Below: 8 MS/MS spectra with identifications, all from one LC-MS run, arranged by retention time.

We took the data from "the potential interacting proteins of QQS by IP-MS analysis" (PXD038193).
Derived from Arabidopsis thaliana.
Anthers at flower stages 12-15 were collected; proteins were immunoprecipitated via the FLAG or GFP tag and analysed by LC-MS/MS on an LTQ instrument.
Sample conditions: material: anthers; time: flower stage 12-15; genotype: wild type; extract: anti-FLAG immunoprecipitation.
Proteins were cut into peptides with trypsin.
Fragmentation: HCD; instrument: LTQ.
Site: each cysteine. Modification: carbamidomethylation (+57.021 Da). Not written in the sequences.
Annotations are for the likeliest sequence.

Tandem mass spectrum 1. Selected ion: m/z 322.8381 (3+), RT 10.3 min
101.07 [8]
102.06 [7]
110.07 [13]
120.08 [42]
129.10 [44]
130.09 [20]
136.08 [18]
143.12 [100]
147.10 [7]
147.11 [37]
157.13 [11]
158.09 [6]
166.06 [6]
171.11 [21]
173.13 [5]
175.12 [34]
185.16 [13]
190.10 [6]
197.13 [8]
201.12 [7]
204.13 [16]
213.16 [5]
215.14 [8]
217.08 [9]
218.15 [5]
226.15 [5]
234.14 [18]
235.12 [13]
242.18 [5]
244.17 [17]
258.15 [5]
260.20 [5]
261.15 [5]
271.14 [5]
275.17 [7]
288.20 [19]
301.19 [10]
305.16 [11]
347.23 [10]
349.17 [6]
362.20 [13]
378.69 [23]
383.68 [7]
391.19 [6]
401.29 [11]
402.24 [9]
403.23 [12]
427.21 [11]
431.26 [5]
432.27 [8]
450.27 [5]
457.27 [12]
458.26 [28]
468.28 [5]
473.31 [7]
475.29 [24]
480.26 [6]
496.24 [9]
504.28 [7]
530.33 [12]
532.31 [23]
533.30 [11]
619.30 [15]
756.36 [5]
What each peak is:
175.12,y1 +R
391.19,y3 +SE
504.28,y4 +I
619.30,y5 +D
756.36,y6 +H
378.69,y6^2+
427.21,y7^2+ +P
158.09,y1-NH3
102.06,immonium E
110.07,immonium H
Suggested sequence: LPHDISER [0.90]
Residues the ladder does not order: S6-E7

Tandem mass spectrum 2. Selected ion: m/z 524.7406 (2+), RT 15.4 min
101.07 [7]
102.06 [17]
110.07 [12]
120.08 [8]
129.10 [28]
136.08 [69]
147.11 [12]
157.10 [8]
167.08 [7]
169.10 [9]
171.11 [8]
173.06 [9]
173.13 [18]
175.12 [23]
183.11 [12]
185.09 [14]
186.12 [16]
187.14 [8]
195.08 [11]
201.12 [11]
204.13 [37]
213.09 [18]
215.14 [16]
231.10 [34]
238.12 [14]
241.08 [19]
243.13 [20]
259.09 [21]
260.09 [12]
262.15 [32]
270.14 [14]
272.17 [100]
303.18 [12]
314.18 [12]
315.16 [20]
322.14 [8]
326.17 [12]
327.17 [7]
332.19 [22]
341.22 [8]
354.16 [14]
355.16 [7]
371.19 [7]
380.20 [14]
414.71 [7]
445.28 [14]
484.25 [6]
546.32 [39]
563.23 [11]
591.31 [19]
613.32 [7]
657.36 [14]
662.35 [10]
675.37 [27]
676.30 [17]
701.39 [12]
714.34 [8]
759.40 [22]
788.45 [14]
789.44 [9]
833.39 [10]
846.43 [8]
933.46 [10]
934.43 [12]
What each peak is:
147.11,y1 +K
204.13,y2 +G
563.23,y5 +DDE
676.30,y6 +L
933.46,y9 +GSI
173.06,b2 +DG
260.09,b3 +S
129.10,y1-H2O
186.12,y2-H2O
315.16,y3-H2O
355.16,b4-H2O
102.06,immonium E
Suggested sequence: DGSILDDEGK [0.90]
Residues the ladder does not order: D6-E8
Probable co-eluting peptide: EELETLQGK, charge 2, m/z 523.77; its peaks: b2 259.09, y3 332.19, y4 445.28, y5 546.32, y6 675.37, y7 788.45

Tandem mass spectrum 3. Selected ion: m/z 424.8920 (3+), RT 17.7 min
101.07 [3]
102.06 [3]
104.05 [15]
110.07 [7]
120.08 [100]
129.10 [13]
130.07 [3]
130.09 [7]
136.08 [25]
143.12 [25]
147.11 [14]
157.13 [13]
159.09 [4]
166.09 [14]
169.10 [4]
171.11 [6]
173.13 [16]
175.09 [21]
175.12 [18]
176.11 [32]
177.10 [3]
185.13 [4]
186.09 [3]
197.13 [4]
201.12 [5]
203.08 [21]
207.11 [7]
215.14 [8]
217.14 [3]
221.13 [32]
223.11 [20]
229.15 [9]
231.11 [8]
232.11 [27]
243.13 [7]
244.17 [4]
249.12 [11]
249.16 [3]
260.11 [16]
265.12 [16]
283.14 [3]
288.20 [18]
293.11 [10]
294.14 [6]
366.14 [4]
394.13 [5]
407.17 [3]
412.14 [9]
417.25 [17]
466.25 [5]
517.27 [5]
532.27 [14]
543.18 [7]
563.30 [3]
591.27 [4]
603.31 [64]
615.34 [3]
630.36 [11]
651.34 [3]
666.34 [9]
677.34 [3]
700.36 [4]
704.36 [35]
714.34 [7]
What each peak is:
147.11,y1 +K
700.36,y6
171.11,b2 +AV
129.10,y1-H2O
130.09,y1-NH3
143.12,a2
102.06,immonium E
104.05,immonium M
110.07,immonium H
Suggested sequence: AVGTMLSHEVTK [0.90]
Residues the ladder does not order: A1-V2, G3-L6, S7-T11

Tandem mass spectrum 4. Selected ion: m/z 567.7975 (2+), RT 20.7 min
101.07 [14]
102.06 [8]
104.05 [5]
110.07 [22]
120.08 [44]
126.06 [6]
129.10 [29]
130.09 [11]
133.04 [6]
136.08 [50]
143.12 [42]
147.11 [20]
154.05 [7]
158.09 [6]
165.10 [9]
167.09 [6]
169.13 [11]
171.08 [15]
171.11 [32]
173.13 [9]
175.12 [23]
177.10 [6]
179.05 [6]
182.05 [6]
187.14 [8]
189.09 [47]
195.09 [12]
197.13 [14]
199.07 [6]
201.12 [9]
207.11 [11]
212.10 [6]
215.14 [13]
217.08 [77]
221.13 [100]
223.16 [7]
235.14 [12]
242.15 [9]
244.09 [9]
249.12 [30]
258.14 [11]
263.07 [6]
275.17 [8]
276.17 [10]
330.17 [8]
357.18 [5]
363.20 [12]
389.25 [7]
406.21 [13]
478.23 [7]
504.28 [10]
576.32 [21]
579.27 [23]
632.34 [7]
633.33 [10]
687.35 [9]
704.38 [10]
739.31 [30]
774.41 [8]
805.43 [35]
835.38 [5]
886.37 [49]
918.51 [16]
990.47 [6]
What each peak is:
147.11,y1 +K
275.17,y2 +Q
406.21,y3 +M
576.32,y5 +GL
704.38,y6 +Q
805.43,y7 +T
918.51,y8 +I
217.08,b2 +SE
330.17,b3 +I
129.10,y1-H2O
130.09,y1-NH3
258.14,y2-NH3
687.35,y6-NH3
199.07,b2-H2O
189.09,a2
101.07,immonium Q
102.06,immonium E
104.05,immonium M
Suggested sequence: SEITQGLMQK [0.99]
Residues the ladder does not order: S1-E2, G6-L7

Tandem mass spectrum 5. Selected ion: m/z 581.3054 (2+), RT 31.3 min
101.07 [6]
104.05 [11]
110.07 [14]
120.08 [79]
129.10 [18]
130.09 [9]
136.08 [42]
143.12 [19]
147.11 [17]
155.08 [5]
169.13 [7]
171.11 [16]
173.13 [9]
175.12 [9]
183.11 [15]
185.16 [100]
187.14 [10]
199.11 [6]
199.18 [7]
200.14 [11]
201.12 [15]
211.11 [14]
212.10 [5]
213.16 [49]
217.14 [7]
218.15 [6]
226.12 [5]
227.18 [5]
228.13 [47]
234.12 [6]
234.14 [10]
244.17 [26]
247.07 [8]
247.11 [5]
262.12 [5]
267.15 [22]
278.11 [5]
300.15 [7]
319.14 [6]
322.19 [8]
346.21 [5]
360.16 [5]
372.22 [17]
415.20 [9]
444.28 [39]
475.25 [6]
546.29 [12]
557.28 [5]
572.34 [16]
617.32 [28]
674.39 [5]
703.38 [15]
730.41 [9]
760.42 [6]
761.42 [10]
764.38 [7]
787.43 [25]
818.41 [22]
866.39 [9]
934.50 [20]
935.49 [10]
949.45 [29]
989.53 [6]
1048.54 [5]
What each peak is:
147.11,y1 +K
234.14,y2 +S
444.28,y4 +PI
572.34,y6 +GA
703.38,y7 +M
818.41,y8 +D
949.45,y9 +M
213.16,b2 +VL
129.10,y1-H2O
130.09,y1-NH3
185.16,a2
226.12,internal-GAP
360.16,internal-LMD
104.05,immonium M
Suggested sequence: VLMDMGAPISK [0.99]
Residues the ladder does not order: V1-L2, G6-A7, P8-I9
Probable co-eluting peptide: LNFGLAAEQAK, charge 2, m/z 581.32; its peaks: y2 218.15, b2 228.13, y3 346.21, y4 475.25, y5 546.29, y6 617.32, y7 730.41, y8 787.43, y9 934.50, y10 1048.54

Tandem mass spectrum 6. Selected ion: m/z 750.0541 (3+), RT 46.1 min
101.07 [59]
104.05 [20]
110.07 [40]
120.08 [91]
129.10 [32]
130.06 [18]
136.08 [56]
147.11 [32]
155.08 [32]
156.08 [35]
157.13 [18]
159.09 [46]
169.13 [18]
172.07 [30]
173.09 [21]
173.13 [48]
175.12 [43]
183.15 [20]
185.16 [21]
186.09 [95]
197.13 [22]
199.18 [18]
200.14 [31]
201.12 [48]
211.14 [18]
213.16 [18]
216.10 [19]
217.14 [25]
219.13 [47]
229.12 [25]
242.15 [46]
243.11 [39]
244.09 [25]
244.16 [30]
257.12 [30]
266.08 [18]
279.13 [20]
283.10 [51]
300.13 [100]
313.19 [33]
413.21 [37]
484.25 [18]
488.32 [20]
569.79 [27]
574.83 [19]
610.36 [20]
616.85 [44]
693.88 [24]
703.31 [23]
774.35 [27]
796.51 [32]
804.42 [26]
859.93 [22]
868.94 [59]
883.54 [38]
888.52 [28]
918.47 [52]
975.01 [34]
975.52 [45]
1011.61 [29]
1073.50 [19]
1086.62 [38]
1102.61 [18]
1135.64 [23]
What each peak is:
175.12,y1 +R
796.51,y7
883.54,y8 +S
574.83,y10^2+ +HQ
610.36,y11^2+ +A
804.42,y14^2+ +SWD
868.94,y15^2+ +E
918.47,y16^2+ +V
975.01,y17^2+ +L
172.07,b2 +NG
300.13,b3 +Q
413.21,b4 +L
859.93,y15-H2O^2+
283.10,b3-NH3
313.19,internal-IQA
101.07,immonium Q
110.07,immonium H
159.09,immonium W
975.52,y17^2+ 13C
Suggested sequence: NGQLVESWDAHQSPIQAVIR [0.99]
Residues the ladder does not order: N1-G2, S7-D9, H11-Q12, P14-I19

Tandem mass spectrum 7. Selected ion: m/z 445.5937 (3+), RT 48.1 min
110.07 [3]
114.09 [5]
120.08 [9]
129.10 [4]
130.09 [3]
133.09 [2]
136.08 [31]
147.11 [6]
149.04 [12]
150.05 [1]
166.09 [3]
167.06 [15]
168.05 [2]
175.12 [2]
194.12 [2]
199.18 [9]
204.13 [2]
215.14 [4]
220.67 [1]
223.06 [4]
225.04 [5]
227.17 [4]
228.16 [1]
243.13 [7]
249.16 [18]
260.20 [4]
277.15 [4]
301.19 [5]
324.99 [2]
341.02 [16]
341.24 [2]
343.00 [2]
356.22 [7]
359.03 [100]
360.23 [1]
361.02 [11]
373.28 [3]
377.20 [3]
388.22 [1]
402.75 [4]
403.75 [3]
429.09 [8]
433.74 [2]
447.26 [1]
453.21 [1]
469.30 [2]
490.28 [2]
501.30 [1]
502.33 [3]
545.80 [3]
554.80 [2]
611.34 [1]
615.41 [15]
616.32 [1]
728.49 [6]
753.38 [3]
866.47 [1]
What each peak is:
147.11,y1 +K
204.13,y2 +G
301.19,y3 +P
388.22,y4 +S
501.30,y5 +L
753.38,y7 +HD
377.20,y7^2+
866.47,y8 +L
433.74,y8^2+
490.28,y9^2+ +L
554.80,y10^2+ +E
611.34,y11^2+ +L
227.17,b2 +LL
356.22,b3 +E
469.30,b4 +L
360.23,b6^2+ +LH
129.10,y1-H2O
130.09,y1-NH3
545.80,y10-H2O^2+
199.18,a2
110.07,immonium H
Suggested sequence: LLELLHDLSPGK [0.99]
Residues the ladder does not order: none

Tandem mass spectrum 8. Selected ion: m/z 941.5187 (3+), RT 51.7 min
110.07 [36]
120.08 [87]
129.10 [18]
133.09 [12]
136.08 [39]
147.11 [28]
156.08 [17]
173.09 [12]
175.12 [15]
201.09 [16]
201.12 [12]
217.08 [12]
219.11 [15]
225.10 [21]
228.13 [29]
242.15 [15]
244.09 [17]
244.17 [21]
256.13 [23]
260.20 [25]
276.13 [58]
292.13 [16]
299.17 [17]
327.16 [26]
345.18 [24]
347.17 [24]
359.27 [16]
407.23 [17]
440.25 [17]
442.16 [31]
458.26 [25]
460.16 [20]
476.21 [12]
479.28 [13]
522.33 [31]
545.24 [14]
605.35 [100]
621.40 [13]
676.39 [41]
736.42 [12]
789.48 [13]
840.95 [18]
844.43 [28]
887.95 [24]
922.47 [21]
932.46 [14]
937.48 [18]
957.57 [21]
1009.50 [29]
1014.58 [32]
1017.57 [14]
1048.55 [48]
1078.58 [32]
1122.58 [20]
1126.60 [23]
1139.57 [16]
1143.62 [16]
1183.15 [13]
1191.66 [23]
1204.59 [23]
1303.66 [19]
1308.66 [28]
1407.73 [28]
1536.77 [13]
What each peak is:
175.12,y1 +R
605.35,y5
676.39,y6 +A
789.48,y7 +L
957.57,y9 +PA
479.28,y9^2+
1014.58,y10 +G
1143.62,y11 +E
1048.55,y20^2+
1126.60,y22^2+ +GV
1183.15,y23^2+ +L
173.09,b2 +AT
345.18,b4 +TA
458.26,b5 +L
256.13,b3-H2O
327.16,b4-H2O
440.25,b5-H2O
110.07,immonium H
120.08,immonium F
Suggested sequence: ATTALLGVPLGHNSSFLEGPALAPPHVR [0.90]
Residues the ladder does not order: A1-T2, T3-A4, G7-V8, P9-L17, P20-A21, P24-V27